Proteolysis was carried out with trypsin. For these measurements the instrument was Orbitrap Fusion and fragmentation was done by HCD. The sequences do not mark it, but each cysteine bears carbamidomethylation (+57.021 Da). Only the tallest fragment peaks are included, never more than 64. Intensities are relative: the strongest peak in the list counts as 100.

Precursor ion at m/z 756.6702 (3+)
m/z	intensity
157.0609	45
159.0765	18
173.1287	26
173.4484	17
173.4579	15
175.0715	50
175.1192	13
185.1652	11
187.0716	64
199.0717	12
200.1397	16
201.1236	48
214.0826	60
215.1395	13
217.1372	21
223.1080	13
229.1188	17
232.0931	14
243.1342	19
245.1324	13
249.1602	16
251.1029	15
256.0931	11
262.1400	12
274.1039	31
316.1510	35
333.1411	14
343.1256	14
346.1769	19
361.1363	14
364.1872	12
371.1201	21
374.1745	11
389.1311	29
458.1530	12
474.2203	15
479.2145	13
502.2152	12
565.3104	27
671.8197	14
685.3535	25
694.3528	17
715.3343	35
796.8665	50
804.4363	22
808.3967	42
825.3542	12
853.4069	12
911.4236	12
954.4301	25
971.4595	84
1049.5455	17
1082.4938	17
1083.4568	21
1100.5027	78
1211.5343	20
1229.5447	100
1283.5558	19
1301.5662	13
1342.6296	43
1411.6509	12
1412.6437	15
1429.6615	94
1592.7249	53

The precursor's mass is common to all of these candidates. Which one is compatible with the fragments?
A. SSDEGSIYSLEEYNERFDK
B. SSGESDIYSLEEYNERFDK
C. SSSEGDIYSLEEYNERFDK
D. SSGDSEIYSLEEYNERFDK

B: SSGESDIYSLEEYNERFDK. Matched b and y ions by option: 15 for A, 18 for B, 15 for C and 16 for D.

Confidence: 99%
Peak assignments:
  157.0609 b2-H2O
  159.0765 internal GE-CO
  173.1287 internal SL-CO
  175.0715 b2
  187.0716 internal GE
  201.1236 internal SL
  214.0826 b3-H2O
  215.1395 internal LE-CO
  223.1080 internal YS-CO
  229.1188 internal DI
  232.0931 b3
  243.1342 internal LE
  251.1029 internal YS
  256.0931 internal SGE-H2O
  262.1400 y2
  274.1039 internal SGE
  316.1510 internal SDI
  333.1411 a4
  343.1256 b4-H2O
  346.1769 internal IYS-H2O
  361.1363 b4
  364.1872 internal IYS
  389.1311 internal GESD
  479.2145 internal SDIY
  565.3104 y4
  671.8197 y10++
  694.3528 y5
  715.3343 y11++
  796.8665 y12++
  808.3967 y6
  853.4069 y13++
  954.4301 y15++
  971.4595 y7
  1082.4938 y8-H2O
  1100.5027 y8
  1211.5343 y9-H2O
  1229.5447 y9
  1342.6296 y10
  1411.6509 y11-H2O
  1412.6437 y11-NH3
  1429.6615 y11
  1592.7249 y12